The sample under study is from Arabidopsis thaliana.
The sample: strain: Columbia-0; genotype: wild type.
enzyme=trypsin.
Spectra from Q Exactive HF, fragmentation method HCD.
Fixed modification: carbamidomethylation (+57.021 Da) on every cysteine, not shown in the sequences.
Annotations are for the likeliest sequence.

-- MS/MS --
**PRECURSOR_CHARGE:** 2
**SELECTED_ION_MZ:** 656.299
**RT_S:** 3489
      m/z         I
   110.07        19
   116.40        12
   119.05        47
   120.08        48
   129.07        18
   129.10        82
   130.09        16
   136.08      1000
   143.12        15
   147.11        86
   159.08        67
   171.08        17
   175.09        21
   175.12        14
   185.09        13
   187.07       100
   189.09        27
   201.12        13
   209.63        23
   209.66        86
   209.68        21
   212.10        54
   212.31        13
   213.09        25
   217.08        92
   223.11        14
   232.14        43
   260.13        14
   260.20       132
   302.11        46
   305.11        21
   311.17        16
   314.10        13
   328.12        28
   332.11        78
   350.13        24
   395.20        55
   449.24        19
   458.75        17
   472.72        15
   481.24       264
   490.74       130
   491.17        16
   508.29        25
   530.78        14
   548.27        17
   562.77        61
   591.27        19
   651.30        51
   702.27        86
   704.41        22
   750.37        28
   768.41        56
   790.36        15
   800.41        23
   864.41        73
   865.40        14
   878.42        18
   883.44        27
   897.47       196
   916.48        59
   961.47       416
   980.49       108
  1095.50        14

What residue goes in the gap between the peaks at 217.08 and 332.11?
Difference 115.03, in line with aspartate (D) (residue mass 115.03).

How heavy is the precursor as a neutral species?
1310.583 Da, the result of (m/z minus 1.00728) times 2.

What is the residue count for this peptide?
The peptide is 11 residues long.

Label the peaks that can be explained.
mz,ion
136.08,Imm-Y
175.12,y_1
185.09,int DP-CO
189.09,a_2
213.09,int DP
217.08,b_2
232.14,y_2
314.10,b_3-H2O
328.12,int DDP
332.11,b_3
395.20,y_3
458.75,y_8-CH4SO++
490.74,y_8++
508.29,y_4
548.27,y_9++
768.41,y_6
883.44,y_7
916.48,y_8-CH4SO
980.49,y_8
1095.50,y_9

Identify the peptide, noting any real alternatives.
  TDDPDIM(+15.99)IYGR (confidence 0.99)

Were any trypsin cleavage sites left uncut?
Count: 0.